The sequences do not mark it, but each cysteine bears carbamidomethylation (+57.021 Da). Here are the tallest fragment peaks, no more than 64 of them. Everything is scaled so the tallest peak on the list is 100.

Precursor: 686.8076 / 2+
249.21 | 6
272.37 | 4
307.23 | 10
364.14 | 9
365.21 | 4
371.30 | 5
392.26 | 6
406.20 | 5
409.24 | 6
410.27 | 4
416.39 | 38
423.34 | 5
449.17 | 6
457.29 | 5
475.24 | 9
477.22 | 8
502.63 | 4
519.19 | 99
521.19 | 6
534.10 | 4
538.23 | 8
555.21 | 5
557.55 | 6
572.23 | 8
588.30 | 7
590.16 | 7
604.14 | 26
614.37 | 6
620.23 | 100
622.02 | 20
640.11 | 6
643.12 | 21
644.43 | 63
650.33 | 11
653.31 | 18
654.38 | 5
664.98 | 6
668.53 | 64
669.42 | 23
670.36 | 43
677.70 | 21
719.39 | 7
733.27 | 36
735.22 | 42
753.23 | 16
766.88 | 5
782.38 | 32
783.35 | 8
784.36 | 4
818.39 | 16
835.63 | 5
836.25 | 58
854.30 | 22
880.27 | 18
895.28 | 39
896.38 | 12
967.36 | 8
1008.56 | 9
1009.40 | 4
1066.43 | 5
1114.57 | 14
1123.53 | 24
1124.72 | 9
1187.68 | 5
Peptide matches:
1. FDELDM[Oxidation]SPGDPK[Label:13C(6)] (highly likely)
Mods: oxidation on M6 and a heavy SILAC label on K12
Elemental formula: C52[13C]6H87N13O23S
Theoretical neutral mass: 1371.5960 Da
Mass error: +3.4 ppm
Intensity explained: 35%
Protein match: TBC1 domain family member 10A (Tbc1d10a, P58802)
Protein's organism: Mus musculus
Observed mass: 1371.601 Da
Order taken from the database: F1-E3, L4-D5, M6-S7, P8-G9, P11-K12
Peaks accounted for: 519.19 -> y(5), 753.23 -> y(7), 392.26 -> b(3), 620.23 -> b(5), 854.30 -> b(7), 1008.56 -> b(9), 1123.53 -> b(10), 588.30 -> y(6)-H2O, 836.25 -> b(7)-H2O, 364.14 -> a(3), 477.22 -> a(4), 677.70 -> precursor-H2O^2, 1009.40 -> b(9) isotope, 1124.72 -> b(10) isotope

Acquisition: The material is from Mus musculus. Sample details: strain: TtT/GF; material: cultured cells; silac mix: vehicle (light) and TGFβ (heavy); fraction: fraction 1. The digestion used trypsin. Measured on LTQ Orbitrap. Low-resolution MS/MS; allow 0.5 m/z on fragment masses.